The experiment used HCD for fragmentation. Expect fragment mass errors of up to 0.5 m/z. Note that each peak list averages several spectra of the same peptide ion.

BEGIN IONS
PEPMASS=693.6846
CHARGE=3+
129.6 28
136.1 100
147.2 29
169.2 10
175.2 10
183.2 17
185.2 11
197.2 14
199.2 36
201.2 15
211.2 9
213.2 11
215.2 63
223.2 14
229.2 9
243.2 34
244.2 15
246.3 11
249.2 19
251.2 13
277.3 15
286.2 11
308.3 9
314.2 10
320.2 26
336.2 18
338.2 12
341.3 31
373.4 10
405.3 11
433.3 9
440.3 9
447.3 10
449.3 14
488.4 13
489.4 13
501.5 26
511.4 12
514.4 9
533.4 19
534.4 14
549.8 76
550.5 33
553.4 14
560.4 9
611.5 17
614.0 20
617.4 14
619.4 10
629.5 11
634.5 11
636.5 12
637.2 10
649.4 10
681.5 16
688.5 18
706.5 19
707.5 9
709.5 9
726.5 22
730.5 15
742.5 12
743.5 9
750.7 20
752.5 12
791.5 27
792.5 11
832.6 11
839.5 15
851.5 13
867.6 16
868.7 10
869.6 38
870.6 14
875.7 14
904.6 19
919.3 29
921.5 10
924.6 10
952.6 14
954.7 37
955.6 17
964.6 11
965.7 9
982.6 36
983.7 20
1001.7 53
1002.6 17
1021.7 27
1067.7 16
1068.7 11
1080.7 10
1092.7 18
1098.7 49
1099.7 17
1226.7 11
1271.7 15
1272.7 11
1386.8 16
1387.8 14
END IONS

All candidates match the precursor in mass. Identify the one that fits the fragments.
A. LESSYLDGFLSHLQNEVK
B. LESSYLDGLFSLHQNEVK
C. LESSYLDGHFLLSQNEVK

Option A. Matched ions (b and y): 17 for A, 14 for B and 15 for C.

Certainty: firm, 99%
Identified fragments: [(147.2, "y1"), (246.3, "y2"), (617.4, "y5"), (730.5, "y6"), (867.6, "y7"), (954.7, "y8"), (1067.7, "y9"), (1271.7, "y11"), (636.5, "y11^2"), (1386.8, "y12"), (750.7, "y13^2"), (875.7, "y15^2"), (919.3, "y16^2"), (243.2, "b2"), (229.2, "y2-NH3"), (215.2, "a2"), (136.1, "Y immonium"), (868.7, "y7 iso1"), (955.6, "y8 iso1"), (1068.7, "y9 iso1"), (1272.7, "y11 iso1"), (1387.8, "y12 iso1")]